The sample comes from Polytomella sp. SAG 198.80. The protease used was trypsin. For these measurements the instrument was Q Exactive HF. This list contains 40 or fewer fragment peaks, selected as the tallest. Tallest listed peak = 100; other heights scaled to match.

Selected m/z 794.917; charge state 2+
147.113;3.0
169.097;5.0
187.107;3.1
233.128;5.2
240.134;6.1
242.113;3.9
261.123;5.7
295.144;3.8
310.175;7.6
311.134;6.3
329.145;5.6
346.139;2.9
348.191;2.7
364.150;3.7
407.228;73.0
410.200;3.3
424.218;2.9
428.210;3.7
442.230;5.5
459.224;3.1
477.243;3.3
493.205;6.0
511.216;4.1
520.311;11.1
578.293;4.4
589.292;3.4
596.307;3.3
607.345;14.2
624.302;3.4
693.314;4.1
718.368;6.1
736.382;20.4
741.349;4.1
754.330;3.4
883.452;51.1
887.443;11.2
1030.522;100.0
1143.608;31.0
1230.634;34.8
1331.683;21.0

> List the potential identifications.
VSATSIFFESLPYK - firm, 99%

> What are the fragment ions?
147.11 -> y1, 169.10 -> b2-H2O, 187.11 -> b2, 233.13 -> internal PY-CO, 240.13 -> b3-H2O, 261.12 -> internal PY, 295.14 -> internal FF, 310.18 -> y2, 346.14 -> internal FES-H2O, 348.19 -> internal SIF, 364.15 -> internal FES, 407.23 -> y3, 428.21 -> b5-H2O, 442.23 -> y7²⁺, 511.22 -> internal FFES, 520.31 -> y4, 607.35 -> y5, 718.37 -> y6-H2O, 736.38 -> y6, 883.45 -> y7, 1030.52 -> y8, 1143.61 -> y9, 1230.63 -> y10, 1331.68 -> y11